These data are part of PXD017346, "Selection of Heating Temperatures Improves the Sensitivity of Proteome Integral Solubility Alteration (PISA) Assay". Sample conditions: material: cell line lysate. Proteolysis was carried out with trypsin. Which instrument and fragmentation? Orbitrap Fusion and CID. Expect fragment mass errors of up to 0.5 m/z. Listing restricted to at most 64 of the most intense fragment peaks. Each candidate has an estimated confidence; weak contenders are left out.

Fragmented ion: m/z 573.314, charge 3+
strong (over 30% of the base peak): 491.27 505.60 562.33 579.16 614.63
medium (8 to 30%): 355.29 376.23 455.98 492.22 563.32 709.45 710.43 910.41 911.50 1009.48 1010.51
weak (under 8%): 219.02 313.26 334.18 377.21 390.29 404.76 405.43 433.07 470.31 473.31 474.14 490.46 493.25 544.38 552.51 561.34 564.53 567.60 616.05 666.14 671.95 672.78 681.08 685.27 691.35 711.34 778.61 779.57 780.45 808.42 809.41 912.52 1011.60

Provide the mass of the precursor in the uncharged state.
A neutral mass of 1716.920 Da follows from (m/z − 1.00728) × 3.

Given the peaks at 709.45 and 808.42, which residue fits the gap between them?
Gap 98.97: valine (V), residue mass 99.07.

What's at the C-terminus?
K (lysine).

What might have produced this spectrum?
[TMT6plex]-TDYGLMVFADK[TMT6plex] 0.99

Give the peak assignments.
355.29 y4(2+)
376.23 y1
377.21 y1+i
404.76 y5(2+)
455.98 b6(2+)
470.31 y6(2+)
473.31 y2-H2O
491.27 y2
492.22 y2+i
505.60 b7(2+)
544.38 y3-H2O
562.33 y3
563.32 y3+i
567.60 parent-H2O(3+)
579.16 b8(2+)
614.63 b9(2+)
671.95 b10(2+)
691.35 y4-H2O
709.45 y4
710.43 y4+i
808.42 y5
809.41 y5+i
910.41 b6
1009.48 b7
1010.51 b7+i

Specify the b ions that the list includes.
b6, b7, b8, b9 and b10.

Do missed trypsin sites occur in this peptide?
It has none.

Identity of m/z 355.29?
Peak at m/z 355.29, assigned y4(2+): the last 4 residues (FADK), charge 2+.

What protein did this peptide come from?
General transcription and DNA repair factor IIH helicase subunit XPD (ERCC2, P18074), residues 672 to 682.